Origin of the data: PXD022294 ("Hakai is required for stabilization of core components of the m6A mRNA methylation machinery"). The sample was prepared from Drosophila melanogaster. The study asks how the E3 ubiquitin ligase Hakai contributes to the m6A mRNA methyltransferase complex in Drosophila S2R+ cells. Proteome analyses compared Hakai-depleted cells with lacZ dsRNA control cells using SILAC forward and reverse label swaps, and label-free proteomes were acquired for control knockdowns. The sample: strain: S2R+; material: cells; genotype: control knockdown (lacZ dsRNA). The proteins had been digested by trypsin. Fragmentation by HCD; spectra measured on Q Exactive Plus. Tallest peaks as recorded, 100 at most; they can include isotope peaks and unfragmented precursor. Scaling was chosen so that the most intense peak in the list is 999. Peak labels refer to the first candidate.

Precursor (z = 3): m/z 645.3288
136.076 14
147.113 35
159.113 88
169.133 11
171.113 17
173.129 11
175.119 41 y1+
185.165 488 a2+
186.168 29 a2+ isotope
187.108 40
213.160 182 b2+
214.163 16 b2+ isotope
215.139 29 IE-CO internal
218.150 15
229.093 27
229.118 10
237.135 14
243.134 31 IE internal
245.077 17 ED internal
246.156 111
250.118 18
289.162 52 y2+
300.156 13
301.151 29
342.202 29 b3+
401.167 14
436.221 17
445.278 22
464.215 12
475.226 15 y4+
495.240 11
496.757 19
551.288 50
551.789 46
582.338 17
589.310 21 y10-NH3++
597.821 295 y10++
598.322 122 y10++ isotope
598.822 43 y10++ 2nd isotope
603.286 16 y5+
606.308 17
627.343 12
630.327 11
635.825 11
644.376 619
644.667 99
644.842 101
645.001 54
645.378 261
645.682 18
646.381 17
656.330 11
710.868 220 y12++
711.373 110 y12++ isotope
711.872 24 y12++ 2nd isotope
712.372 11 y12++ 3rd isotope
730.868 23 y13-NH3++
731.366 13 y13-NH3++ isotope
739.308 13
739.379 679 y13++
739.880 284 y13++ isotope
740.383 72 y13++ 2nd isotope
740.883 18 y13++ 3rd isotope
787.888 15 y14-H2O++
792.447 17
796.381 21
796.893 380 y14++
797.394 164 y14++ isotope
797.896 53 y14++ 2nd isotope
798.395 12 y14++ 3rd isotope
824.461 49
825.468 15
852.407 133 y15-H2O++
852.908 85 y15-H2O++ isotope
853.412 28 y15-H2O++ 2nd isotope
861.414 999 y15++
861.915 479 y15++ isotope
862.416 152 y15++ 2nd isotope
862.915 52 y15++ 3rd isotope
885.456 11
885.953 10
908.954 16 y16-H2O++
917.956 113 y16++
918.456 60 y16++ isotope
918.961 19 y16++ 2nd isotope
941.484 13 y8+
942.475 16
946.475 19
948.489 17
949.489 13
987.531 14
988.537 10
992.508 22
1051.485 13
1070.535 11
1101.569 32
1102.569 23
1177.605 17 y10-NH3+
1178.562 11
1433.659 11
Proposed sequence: VIEDGPEPRPQLQGENR
Est. probability: 99%
Alternatives: -
Modified residues: none
Chemical formula: C81H132N26O29
Calculated mass: 1932.9654 Da
Intensity explained: 72%
Bond coverage: 11 of 16
Taxon: Drosophila melanogaster
Measured neutral mass: 1932.965 Da